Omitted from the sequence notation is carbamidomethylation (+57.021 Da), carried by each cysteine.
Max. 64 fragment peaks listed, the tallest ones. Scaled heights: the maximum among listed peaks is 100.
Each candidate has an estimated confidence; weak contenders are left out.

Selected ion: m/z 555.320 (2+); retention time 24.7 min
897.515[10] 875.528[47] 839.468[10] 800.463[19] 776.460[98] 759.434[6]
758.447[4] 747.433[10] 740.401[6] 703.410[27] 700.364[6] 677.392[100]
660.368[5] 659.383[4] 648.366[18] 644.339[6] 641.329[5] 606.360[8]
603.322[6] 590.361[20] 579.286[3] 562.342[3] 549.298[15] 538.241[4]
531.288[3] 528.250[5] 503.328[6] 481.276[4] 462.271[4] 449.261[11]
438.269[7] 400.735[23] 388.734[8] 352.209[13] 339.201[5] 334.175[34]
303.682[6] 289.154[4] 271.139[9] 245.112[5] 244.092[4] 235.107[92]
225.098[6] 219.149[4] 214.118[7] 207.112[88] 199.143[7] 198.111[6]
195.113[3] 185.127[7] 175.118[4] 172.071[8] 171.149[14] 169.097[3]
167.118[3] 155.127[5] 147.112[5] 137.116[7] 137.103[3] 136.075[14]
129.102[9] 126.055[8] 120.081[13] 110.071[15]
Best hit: SFVVSSSLRK [near certain]
PTMs: none; Elemental formula: C49H84N14O15; Calculated mass: 1108.6241 Da; Explained intensity: 62%; Neutral mass: 1108.625 Da; Order taken from the database: S1-F2, S7-R9
Fragment ions:
m/z 147.112: y1+
m/z 503.328: y4+
m/z 590.361: y5+
m/z 677.392: y6+
m/z 339.201: y6++
m/z 776.460: y7+
m/z 388.734: y7++
m/z 875.528: y8+
m/z 438.269: y8++
m/z 235.107: b2+
m/z 334.175: b3+
m/z 129.102: y1-H2O+
m/z 659.383: y6-H2O+
m/z 660.368: y6-NH3+
m/z 758.447: y7-H2O+
m/z 759.434: y7-NH3+
m/z 207.112: a2+
m/z 171.149: int(VV-CO)
m/z 199.143: int(VV)
m/z 120.081: Imm-F

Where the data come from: Organism(s): Homo sapiens. Sample details: strain: HEK293; material: cells; extract: total proteome; method: SILAC labelling; fraction: 03. The digesting enzyme was trypsin. Ion dissociation was performed by HCD.